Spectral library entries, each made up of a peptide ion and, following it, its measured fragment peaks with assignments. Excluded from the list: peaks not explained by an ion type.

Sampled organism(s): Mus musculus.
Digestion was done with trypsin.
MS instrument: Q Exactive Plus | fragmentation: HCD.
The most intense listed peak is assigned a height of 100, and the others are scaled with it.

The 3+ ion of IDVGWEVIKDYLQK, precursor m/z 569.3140
[129.10, 77] = y_1-H2O|[130.09, 44] = y_1-NH3|[136.08, 84] = immonium Y|[147.11, 53] = y_1|[159.09, 97] = immonium W|[187.11, 39] = int(DV-CO)|[201.12, 94] = a_2|[215.10, 16] = int(DV)
[229.12, 100] = b_2|[242.15, 13] = int(LQ)|[244.11, 52] = int(GW)|[257.16, 15] = y_2-H2O|[258.15, 25] = y_2-NH3|[275.17, 16] = y_2|[310.18, 23] = b_3-H2O|[316.13, 16] = int(WE)
[373.15, 41] = int(GWE)|[472.22, 17] = int(VGWE)|[551.32, 25] = y_4|[666.35, 20] = y_5|[689.87, 43] = y_11^2+|[739.41, 33] = y_12^2+|[739.91, 39] = y_12^2+ M+1|[794.44, 33] = y_6
[796.92, 38] = y_13^2+|[907.52, 39] = y_7|[1006.60, 23] = y_8|[1007.60, 23] = y_8 M+1|[1135.63, 30] = y_9
Probability correct: 99%

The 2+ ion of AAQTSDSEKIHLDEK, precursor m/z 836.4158
[115.09, 35] = a_2|[129.10, 39] = y_1-H2O|[143.08, 51] = b_2|[147.11, 20] = y_1|[200.10, 16] = int(AQ)|[251.15, 21] = int(IH)|[258.15, 60] = y_2-H2O|[271.14, 56] = b_3
[276.16, 98] = y_2|[354.18, 22] = b_4-H2O|[372.19, 42] = b_4|[391.18, 86] = y_3|[432.17, 19] = int(QTSD)|[504.27, 55] = y_4|[641.33, 100] = y_5|[642.32, 23] = y_11-NH3^2+
[698.84, 27] = b_13^2+|[701.35, 35] = y_12^2+|[754.42, 39] = y_6|[756.87, 35] = y_13-NH3^2+|[827.40, 33] = precursor-H2O^2+|[827.91, 43] = precursor-NH3^2+|[882.52, 21] = y_7|[1031.50, 21] = b_10
[1098.58, 66] = y_9|[1168.56, 27] = b_11|[1213.60, 39] = y_10|[1300.65, 64] = y_11|[1396.68, 48] = b_13|[1401.68, 84] = y_12
Probability correct: 99%

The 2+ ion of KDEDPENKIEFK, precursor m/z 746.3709
[129.10, 100] = y_1-H2O|[130.09, 13] = y_1-NH3|[147.11, 26] = y_1|[226.12, 17] = b_2-H2O|[244.13, 15] = b_2|[276.17, 11] = y_2-H2O|[294.18, 41] = y_2|[470.20, 11] = b_4-H2O
[488.20, 64] = b_4|[502.78, 10] = y_8^2+|[536.31, 11] = y_4|[582.33, 12] = int(PENKI)|[673.33, 16] = b_11^2+|[737.87, 15] = precursor-NH3^2+|[1004.54, 69] = y_8|[1069.51, 10] = b_9
[1198.56, 15] = b_10|[1248.62, 11] = y_10|[1363.66, 13] = y_11
Probability correct: 99%

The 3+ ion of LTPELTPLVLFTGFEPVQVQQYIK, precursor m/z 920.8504
[197.13, 23] = b_2-H2O|[199.11, 7] = int(TP)|[205.10, 9] = int(GF)|[211.15, 7] = int(PL)|[215.14, 13] = b_2|[227.10, 27] = int(PE)|[228.14, 5] = int(VQ)|[249.12, 6] = int(FT)
[260.20, 14] = y_2|[277.12, 13] = int(FE)|[306.15, 11] = int(FTG)|[310.21, 13] = int(PLV)|[325.19, 24] = int(PVQ)|[340.19, 18] = y_5^2+|[411.26, 9] = int(TPLV)|[423.22, 19] = b_4-H2O
[441.24, 22] = b_4|[551.32, 15] = y_4|[551.82, 41] = y_9^2+|[570.36, 7] = int(PLVLF)|[637.35, 6] = b_6-H2O|[651.37, 9] = int(PELTPL)|[655.37, 10] = b_6|[679.38, 20] = y_5
[778.44, 19] = y_6|[889.48, 6] = y_7-NH3|[906.50, 24] = y_7|[964.56, 10] = b_9|[1005.56, 11] = y_8|[1077.67, 6] = b_10|[1085.60, 7] = y_9-NH3|[1102.63, 100] = y_9
[1231.67, 21] = y_10|[1378.73, 11] = y_11|[1435.75, 19] = y_12|[1536.80, 14] = y_13|[1683.88, 6] = y_14
Probability correct: 99%